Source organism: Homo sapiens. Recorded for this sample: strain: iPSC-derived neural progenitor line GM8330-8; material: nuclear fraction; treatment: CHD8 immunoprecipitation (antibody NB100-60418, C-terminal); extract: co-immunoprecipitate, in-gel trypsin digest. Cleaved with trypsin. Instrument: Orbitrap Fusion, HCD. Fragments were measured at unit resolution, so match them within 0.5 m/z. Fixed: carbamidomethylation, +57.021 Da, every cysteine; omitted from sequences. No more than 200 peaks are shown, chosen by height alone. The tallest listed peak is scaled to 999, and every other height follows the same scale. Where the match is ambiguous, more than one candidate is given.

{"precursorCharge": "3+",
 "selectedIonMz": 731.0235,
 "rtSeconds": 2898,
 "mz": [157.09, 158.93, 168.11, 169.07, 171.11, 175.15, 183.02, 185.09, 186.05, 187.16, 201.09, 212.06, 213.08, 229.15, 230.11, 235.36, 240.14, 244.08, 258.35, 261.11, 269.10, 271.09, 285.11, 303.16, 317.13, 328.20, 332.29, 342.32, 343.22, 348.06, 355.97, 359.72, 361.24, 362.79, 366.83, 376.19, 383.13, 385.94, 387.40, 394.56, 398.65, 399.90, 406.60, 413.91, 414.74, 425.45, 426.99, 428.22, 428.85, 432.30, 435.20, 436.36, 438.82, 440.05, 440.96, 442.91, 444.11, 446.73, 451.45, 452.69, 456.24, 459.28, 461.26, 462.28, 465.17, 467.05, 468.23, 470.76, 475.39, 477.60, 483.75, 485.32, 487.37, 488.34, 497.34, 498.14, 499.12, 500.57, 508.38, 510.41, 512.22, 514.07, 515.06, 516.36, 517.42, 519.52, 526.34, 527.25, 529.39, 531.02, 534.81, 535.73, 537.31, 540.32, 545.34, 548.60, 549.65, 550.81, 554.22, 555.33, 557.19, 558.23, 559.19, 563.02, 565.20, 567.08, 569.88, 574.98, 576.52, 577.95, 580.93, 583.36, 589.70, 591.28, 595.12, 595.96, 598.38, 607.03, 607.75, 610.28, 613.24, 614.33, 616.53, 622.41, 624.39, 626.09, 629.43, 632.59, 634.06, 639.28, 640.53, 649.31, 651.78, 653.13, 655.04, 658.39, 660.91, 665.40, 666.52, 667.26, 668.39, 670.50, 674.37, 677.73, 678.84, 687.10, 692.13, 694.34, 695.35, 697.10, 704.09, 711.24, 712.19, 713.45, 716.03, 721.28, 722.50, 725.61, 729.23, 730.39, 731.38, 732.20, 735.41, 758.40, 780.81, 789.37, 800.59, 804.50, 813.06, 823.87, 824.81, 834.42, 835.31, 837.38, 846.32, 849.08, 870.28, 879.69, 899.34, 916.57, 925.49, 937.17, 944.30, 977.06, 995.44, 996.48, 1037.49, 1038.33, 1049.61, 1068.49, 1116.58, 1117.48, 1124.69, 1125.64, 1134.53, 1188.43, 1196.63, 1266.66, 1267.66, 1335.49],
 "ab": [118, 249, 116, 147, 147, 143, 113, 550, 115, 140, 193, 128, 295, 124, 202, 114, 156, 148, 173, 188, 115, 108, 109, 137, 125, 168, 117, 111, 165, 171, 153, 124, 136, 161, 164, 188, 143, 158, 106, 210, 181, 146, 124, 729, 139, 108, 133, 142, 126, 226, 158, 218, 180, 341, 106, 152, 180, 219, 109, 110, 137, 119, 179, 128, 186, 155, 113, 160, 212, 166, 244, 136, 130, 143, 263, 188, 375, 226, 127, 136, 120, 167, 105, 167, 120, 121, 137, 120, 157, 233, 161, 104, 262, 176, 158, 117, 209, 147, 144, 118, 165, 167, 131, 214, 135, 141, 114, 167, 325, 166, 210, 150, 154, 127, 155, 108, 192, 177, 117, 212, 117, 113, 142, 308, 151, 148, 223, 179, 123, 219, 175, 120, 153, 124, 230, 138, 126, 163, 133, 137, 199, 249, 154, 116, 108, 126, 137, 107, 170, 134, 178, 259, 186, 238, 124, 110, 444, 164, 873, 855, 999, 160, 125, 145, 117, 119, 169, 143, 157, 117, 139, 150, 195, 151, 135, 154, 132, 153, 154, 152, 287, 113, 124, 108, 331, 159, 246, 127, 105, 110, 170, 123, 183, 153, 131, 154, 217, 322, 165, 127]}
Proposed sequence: RNDEVDPVAASAEYELEKR
P(correct): 99%
Modified residues: none
Elemental formula: C92H147N27O35
Precursor error: -3.0 ppm
Explained intensity: 12%
Backbone bonds with an ion: 13 of 18
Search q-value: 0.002
From protein: Neurabin-1 (PPP1R9A, Q9ULJ8)
Protein's organism: Homo sapiens
Measured neutral mass: 2190.049 Da
Residues whose order the peaks leave open: R1-N2, D3-P7
Ions assigned:
- y1+, 175.15
- b2+, 271.09
- y2+, 303.16
- b7++, 413.91
- y3+, 432.30
- y7++, 483.75
- b9++, 499.12
- y4+, 545.34
- y9++, 563.02
- b11++, 577.95
- y10++, 598.38
- y11++, 634.06
- y5+, 674.37
- b15++, 823.87
- y6+, 837.38
- b8+, 925.49
- y8+, 1037.49
- y8+ iso1, 1038.33
- y11+, 1266.66
- y11+ iso1, 1267.66